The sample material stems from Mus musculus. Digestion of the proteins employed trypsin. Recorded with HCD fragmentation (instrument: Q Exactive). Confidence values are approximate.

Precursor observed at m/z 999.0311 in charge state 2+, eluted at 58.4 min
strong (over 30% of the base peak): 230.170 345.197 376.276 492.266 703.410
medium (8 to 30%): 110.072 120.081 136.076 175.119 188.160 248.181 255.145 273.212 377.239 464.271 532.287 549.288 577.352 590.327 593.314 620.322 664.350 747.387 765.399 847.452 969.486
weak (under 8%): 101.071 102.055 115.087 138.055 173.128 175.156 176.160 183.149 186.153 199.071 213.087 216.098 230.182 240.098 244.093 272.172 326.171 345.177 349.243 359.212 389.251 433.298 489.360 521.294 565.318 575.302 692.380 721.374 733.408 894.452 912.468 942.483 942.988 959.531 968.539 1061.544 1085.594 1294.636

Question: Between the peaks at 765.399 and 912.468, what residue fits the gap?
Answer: The match is phenylalanine (F): gap 147.069, residue mass 147.068.

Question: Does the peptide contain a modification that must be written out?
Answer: Yes; a TMT 6/10/11-plex tag on the N-terminus.

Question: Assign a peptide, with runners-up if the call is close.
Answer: [TMT6plex]-DFTATFGPLDSLNTRL [99%]

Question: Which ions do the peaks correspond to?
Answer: immonium F 120.08, tag ion 230.17, internal PLD 326.17, b1 345.20, y3 389.25, a2 464.27, b2 492.27, a3 565.32, b3-18 575.30, b3 593.31, b4 664.35, y6 703.41, b5-18 747.39, b5 765.40, b6-18 894.45, b6 912.47, b7 969.49, y10 1085.59

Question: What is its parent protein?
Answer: Pyruvate carboxylase, mitochondrial (Pc, Q05920), residues 1022 to 1037 (shared; other genes: 1).

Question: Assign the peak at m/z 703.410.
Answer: m/z 703.410 is assigned as y6, that is, the last 6 residues (SLNTRL), charge 1+.

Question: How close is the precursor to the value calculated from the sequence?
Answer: The calculated m/z is 999.0307, so the error is +0.4 ppm.